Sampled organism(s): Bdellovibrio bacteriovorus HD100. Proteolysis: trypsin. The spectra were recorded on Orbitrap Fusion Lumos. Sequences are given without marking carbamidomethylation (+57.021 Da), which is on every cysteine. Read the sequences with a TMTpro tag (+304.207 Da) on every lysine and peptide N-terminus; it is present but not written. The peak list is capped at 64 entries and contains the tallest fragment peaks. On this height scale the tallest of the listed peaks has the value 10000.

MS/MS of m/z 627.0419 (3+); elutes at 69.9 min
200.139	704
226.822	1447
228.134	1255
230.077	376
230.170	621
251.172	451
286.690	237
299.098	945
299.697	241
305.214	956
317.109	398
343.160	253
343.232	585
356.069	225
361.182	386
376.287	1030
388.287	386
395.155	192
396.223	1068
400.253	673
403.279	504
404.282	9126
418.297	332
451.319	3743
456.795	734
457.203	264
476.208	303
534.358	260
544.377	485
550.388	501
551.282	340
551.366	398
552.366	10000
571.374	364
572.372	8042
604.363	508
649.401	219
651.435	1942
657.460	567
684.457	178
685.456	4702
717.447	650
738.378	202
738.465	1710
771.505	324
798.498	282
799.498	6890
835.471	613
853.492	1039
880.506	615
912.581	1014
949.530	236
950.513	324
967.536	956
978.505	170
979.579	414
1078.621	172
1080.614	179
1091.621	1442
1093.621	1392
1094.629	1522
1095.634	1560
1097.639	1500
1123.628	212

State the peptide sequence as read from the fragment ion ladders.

Neutral mass 1878.104 Da (precursor m/z 627.0419, 3+).

Here is the y series, read from the C-terminus and starting from water plus a proton (19.018):
y1 451.319: +432.301 = K(+304.21)
y2 552.366: +101.047 = T
y3 651.435: +99.069 = V
y4 738.465: +87.030 = S
y5 853.492: +115.027 = D
y6 967.536: +114.044 = N
y7 1080.614: +113.078 = L/I
From the last y ion up to MH+: 798.50 = residues not identified by this step

From the N-terminus, the b series, with one proton (1.007) as its origin:
b1 404.282: +403.275 = V with the terminal +304.21
b3 572.372: +168.090 = a gap that could be A + P
b4 685.456: +113.084 = L/I
b5 799.498: +114.042 = N
b6 912.581: +113.083 = L/I

That gives V<168.090>LNLNDSVTK; these steps do not settle the rest. L stands for leucine or isoleucine, which have the same mass.

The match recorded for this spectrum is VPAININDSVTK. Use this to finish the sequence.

- PA: calculated 168.090, observed 168.090
Peptide mass: 1878.107 Da (calculated).

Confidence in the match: 0.99
Fragment ions: int. IN-CO (200.139), int. IN (228.134), int. ND (230.077), int. NDS-H2O (299.098), tag ion (305.214), int. NDS (317.109), int. IND (343.160), a_1 (376.287), int. PAIN (396.223), b_1 (404.282), y_1 (451.319), int. NIND (457.203), y_2-H2O (534.358), a_3 (544.377), y_2 (552.366), b_3 (572.372), y_3 (651.435), a_4 (657.460), b_4 (685.456), y_4 (738.465), a_5 (771.505), b_5 (799.498), y_5 (853.492), b_6 (912.581), y_6-H2O (949.530), y_6-NH3 (950.513), y_6 (967.536), y_7 (1080.614)
Another precursor seems to contribute: LGEIYVVR (2+, m/z 626.88): b_3 (604.363), y_5 (649.401), b_4 (717.447), y_7 (835.471), b_5 (880.506), b_6 (979.579)